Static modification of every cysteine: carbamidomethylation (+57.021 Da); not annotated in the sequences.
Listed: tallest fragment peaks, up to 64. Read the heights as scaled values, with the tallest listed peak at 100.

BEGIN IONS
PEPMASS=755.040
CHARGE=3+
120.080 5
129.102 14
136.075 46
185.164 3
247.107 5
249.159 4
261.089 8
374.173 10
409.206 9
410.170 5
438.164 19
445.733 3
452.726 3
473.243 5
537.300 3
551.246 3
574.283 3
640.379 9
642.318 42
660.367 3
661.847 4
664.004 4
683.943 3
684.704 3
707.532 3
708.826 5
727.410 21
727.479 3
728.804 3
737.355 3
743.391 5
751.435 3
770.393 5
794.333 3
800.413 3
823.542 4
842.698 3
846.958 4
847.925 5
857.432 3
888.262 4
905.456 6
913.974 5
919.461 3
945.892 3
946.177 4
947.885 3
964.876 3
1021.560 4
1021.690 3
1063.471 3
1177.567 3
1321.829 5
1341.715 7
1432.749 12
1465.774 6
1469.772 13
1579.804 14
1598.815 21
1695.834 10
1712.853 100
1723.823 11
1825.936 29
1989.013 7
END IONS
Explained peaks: 409.206 y3 +KFD, 537.300 y4 +K, 751.435 y6 +TL, 1341.715 y11, 1469.772 y12 +Q, 1598.815 y13 +E, 1712.853 y14 +N, 1825.936 y15 +L, 1989.013 y16 +Y, 438.164 b3 +(pyro)-QYY, 551.246 b4 +L, 794.333 b6 +NE, 1695.834 y14-NH3, 847.925 y14-H2O(2+), 247.107 a2, 410.170 a3, 120.080 F immonium, 136.075 Y immonium
Matches: {"(pyro)-QYYLNEQGDRVYTLKKFD": "99%"}
Explained intensity: 51%
Protein: H/ACA ribonucleoprotein complex subunit 3 (NOP10, Q9NPE3)
Observed mass: 2262.098 Da

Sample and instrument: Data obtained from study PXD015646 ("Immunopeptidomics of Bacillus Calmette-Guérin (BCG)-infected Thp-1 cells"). PMA-differentiated THP-1 cells infected with BCG-GFP; lysis, immunoprecipitation with W6/32 (HLA class I), acid elution, RP-HPLC cleanup into two pooled fractions (odd/even); nanoLC-MS/MS on Orbitrap Fusion Lumos, HCD, searched with no enzyme specificity. Sample details: organism: Homo sapiens infected with Mycobacterium bovis BCG; strain: THP-1; material: macrophage-like cells (PMA-differentiated); treatment: infection with BCG-GFP; extract: HLA class I-bound peptides (W6/32 immunoprecipitation); fraction: pooled odd HPLC fractions. No protease was added before measurement. Instrument | Orbitrap Fusion Lumos.